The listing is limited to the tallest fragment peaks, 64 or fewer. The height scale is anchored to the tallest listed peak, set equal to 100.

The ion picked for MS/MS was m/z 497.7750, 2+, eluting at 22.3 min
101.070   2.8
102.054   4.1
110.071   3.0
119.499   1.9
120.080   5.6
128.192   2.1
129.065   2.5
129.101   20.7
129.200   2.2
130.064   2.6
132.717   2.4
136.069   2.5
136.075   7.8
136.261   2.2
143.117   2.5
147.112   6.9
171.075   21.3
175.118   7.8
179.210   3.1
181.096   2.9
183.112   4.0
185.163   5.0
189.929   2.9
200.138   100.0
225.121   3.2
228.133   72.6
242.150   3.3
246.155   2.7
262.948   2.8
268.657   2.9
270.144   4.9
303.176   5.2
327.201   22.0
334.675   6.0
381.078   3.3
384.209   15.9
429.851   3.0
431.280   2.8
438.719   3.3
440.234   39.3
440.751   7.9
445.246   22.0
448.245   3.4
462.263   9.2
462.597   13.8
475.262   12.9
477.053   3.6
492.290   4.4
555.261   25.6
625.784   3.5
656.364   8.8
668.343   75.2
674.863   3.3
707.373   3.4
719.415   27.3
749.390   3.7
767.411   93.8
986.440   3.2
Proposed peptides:
  [Carbamidomethyl]-GLVLDHGAR: leaning
Precursor neutral mass: 993.535 Da
Labelled peaks: y1+ 175.118, y2+ 246.155, y3+ 303.176, y4+ 440.234, y5+ 555.261, y6+ 668.343, y6++ 334.675, y7+ 767.411, y7++ 384.209, y8++ 440.751, b2+ 228.133, b3+ 327.201, b7+ 749.390, a2+ 200.138, int GA-CO 101.070, int GA 129.065, imm. H 110.071

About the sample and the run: Sample species: Homo sapiens. The protease used was trypsin. Acquisition: HCD on Orbitrap Fusion Lumos.